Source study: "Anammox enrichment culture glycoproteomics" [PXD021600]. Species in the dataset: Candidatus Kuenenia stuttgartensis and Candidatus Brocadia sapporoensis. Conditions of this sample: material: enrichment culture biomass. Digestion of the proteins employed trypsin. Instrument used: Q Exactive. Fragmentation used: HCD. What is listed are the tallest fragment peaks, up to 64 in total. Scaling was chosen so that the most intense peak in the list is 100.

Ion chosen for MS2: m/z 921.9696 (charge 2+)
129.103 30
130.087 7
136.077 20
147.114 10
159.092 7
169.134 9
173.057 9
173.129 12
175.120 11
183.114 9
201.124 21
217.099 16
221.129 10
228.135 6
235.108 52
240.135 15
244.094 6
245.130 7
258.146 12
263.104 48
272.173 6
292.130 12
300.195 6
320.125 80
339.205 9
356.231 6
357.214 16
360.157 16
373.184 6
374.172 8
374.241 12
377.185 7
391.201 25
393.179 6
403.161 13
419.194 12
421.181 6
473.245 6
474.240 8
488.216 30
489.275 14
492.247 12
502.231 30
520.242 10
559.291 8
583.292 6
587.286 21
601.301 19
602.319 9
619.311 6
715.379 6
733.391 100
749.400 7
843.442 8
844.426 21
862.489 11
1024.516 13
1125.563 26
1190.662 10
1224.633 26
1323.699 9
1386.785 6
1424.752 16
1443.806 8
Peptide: N[Deamidated]FGVTVVTYQPFDQVK
Certainty: 98%
Mods: deamidation on N1
Error: +2.5 ppm
Intensity explained: 79%
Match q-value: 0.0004
Peak annotations:
129.103 30 y1-H2O
130.087 7 y1-NH3
136.077 20 Imm-Y
147.114 10 y1
159.092 7 none
169.134 9 none
173.057 9 none
173.129 12 internal VT-CO
175.120 11 none
183.114 9 internal VT-H2O
201.124 21 internal VT
217.099 16 none
221.129 10 none
228.135 6 internal QV
235.108 52 a2
240.135 15 internal GVT-H2O
244.094 6 internal DQ
245.130 7 internal PF
258.146 12 internal GVT
263.104 48 b2
272.173 6 none
292.130 12 a3
300.195 6 internal VTV
320.125 80 b3
339.205 9 none
356.231 6 y3-H2O
357.214 16 y3-NH3
360.157 16 internal PFD
373.184 6 none
374.172 8 none
374.241 12 y3
377.185 7 none
391.201 25 a4
393.179 6 internal TYQ
403.161 13 none
419.194 12 b4
421.181 6 none
473.245 6 none
474.240 8 none
488.216 30 internal QPFD
489.275 14 none
492.247 12 a5
502.231 30 b5-H2O
520.242 10 b5
559.291 8 none
583.292 6 none
587.286 21 internal PFDQV
601.301 19 b6-H2O
602.319 9 none
619.311 6 b6
715.379 6 y6-H2O
733.391 100 y6
749.400 7 none
843.442 8 y7-H2O
844.426 21 y7-NH3
862.489 11 none
1024.516 13 y8
1125.563 26 y9
1190.662 10 none
1224.633 26 y10
1323.699 9 y11
1386.785 6 none
1424.752 16 y12
1443.806 8 none